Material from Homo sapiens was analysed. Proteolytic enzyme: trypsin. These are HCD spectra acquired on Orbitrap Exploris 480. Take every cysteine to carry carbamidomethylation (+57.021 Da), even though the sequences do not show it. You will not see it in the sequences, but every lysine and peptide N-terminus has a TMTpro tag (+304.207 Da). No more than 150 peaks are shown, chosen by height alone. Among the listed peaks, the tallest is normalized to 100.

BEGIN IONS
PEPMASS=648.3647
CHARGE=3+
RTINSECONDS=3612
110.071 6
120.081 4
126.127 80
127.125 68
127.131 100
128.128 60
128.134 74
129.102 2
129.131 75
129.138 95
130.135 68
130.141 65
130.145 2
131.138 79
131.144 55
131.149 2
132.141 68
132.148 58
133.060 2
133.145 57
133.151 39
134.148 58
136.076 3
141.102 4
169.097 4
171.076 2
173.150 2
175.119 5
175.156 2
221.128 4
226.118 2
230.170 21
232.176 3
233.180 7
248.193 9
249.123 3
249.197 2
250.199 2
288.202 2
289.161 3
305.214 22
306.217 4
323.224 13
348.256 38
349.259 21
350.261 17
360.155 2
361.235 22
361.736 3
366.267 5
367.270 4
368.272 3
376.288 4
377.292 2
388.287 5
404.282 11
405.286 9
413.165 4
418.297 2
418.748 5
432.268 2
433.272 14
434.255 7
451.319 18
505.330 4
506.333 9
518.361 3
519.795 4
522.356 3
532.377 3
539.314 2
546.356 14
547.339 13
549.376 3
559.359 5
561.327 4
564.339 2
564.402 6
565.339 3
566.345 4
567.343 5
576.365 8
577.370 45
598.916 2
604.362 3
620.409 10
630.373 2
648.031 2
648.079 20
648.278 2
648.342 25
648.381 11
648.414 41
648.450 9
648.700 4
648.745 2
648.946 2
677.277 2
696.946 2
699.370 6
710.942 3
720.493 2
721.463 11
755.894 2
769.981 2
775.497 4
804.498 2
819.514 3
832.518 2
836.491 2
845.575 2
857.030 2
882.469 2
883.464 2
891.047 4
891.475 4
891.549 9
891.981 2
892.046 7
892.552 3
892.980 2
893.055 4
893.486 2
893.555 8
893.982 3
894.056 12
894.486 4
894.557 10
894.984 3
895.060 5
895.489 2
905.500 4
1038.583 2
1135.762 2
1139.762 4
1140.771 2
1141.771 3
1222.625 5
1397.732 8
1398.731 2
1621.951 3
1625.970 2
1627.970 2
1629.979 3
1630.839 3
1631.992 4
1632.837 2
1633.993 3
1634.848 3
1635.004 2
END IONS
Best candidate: QIPFDTTN(+0.98)NRK
ID confidence: very high, 98%
Share of listed intensity explained: 66% | Backbone bonds with an ion: 6 of 10 | Protein: Integrin alpha-8 (ITGA8, P53708) | Residues: 108-118 | Taxon: Homo sapiens | Observed mass: 1942.072 Da | Stretches of unproven order: P3-D5, N9-R10
Labelled peaks:
451.319  y1
721.463  y3
361.235  y3++
836.491  y4
418.748  y4++
1038.583  y6
519.795  y6++
1397.732  y9
699.370  y9++
433.272  b1
546.356  b2
905.500  b5
1222.625  b8
518.361  a2
360.155  int. PFD
677.277  int. PFDTTN(+0.98)
120.081  imm. F
305.214  intact tag
126.127  reporter ion
127.125  reporter ion
127.131  reporter ion
128.128  reporter ion
128.134  reporter ion
129.131  reporter ion
129.138  reporter ion
130.135  reporter ion
130.141  reporter ion
130.145  reporter ion
131.138  reporter ion
131.144  reporter ion
131.149  reporter ion
132.141  reporter ion
132.148  reporter ion
133.145  reporter ion
133.151  reporter ion
134.148  reporter ion
306.217  intact tag iso1
361.736  y3++ iso1
1398.731  y9 iso1